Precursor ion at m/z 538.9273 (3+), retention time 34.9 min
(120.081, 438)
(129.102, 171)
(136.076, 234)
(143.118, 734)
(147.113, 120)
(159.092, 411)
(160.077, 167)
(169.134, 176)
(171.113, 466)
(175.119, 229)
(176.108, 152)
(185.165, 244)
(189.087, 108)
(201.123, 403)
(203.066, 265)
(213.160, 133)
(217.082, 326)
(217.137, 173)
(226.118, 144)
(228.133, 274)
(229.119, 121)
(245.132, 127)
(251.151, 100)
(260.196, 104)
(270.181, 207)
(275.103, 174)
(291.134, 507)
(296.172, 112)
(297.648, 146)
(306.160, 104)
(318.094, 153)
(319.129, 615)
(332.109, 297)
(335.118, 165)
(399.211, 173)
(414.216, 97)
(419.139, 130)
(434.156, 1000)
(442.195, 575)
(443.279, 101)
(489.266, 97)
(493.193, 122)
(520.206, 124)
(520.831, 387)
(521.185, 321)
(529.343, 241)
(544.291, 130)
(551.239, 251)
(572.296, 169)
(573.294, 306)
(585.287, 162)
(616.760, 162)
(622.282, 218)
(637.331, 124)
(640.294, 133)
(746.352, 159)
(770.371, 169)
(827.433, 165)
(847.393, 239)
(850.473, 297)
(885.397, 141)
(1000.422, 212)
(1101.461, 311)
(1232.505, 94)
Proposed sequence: GLVLMTDDGQWSHR, probability 99%
Modifications: none; Explained intensity: 27%; Measured neutral mass: 1613.760 Da; Cleavage: one end was not made by the enzyme
Annotated peaks: 175.119 -> y1 +R, 399.211 -> y3 +SH, 585.287 -> y4 +W, 770.371 -> y6 +GQ, 885.397 -> y7 +D, 1000.422 -> y8 +D, 1101.461 -> y9 +T, 551.239 -> y9++, 1232.505 -> y10 +M, 616.760 -> y10++, 171.113 -> b2 +GL, 270.181 -> b3 +V, 143.118 -> a2, 332.109 -> internal TDD, 159.092 -> imm. W

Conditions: Species listed for the study: Escherichia coli and Saccharomyces cerevisiae. Recorded for this sample: material: recombinant Trx-Pol32 RBM (aa 248-264) fusion protein expressed in E. coli; treatment: in vitro kinase reaction with TAP-tagged Cdc5. Digestion of the proteins employed trypsin. Acquisition: HCD on Orbitrap Exploris 480.